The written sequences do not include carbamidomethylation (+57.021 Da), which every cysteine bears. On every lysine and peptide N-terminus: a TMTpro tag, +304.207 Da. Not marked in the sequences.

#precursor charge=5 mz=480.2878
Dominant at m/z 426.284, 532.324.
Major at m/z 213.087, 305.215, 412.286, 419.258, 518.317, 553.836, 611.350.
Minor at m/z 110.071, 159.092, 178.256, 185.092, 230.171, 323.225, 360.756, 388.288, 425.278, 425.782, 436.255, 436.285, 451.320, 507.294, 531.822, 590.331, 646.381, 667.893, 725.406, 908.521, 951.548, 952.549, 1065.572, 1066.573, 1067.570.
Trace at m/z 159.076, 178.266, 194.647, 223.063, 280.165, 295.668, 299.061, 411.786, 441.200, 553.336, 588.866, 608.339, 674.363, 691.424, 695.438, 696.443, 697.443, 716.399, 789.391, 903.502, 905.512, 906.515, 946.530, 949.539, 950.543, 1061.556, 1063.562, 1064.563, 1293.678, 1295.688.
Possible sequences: {"NKPDIDAWELRK": "99%"}
Molecular formula: C90[13C]21H180N22[15N]6O29 | Error: +1.2 ppm | Share of listed intensity explained: 61% | Bond coverage: 10 of 11 | From protein: Cytochrome c oxidase subunit 5A, mitochondrial (Cox5a, P12787) | Taxon: Mus musculus | Precursor neutral mass: 2396.403 Da | Cleavage: one end was not made by the enzyme | Residues whose order the peaks leave open: L10-R11
What each peak is: 159.092 imm(W), 185.092 internal PD-CO, 213.087 internal PD, 305.215 intact tag, 360.756 y3++, 419.258 b1+, 425.278 y4++, 426.284 b2++, 441.200 internal PDID, 451.320 y1+, 518.317 y5++, 532.324 b4++, 553.836 y6++, 588.866 b5++, 611.350 y7++, 646.381 b6++, 667.893 y8++, 716.399 y9-H2O++, 725.406 y9++

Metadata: Sample: Mus musculus. Conditions of this sample: material: heart. The digest was prepared with trypsin. Fragmentation: HCD; instrument: Orbitrap Fusion Lumos.